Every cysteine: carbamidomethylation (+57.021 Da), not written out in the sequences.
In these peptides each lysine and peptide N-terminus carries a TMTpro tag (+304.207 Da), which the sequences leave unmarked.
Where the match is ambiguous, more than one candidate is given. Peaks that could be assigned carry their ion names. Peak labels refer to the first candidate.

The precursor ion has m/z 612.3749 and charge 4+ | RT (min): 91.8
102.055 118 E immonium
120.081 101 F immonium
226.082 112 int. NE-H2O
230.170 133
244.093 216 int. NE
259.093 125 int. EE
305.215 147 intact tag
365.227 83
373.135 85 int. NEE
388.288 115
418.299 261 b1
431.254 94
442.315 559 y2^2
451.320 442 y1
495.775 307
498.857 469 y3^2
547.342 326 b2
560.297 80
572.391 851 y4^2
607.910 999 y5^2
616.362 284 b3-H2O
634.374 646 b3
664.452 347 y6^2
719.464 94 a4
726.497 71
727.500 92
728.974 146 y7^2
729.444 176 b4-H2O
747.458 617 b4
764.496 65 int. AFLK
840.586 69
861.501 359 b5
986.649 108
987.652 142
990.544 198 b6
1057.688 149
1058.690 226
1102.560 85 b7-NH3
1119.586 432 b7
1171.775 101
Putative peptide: IESLNEEIAFLKK
How sure: 99%
Alternatives: none in contention
Mods: only the fixed ones; Chemical formula: C94[13C]21H191N19[15N]6O31; Calculated monoisotopic mass: 2445.4664 Da; Precursor mass error: +1.7 ppm; Intensity explained: 82%; Organism: Mus musculus; Neutral mass: 2445.470 Da; Residues whose order the peaks leave open: none

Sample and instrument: Source organism: Mus musculus. Conditions of this sample: material: heart. The enzyme used for digestion was trypsin. Acquisition details: instrument Orbitrap Fusion Lumos, fragmentation HCD.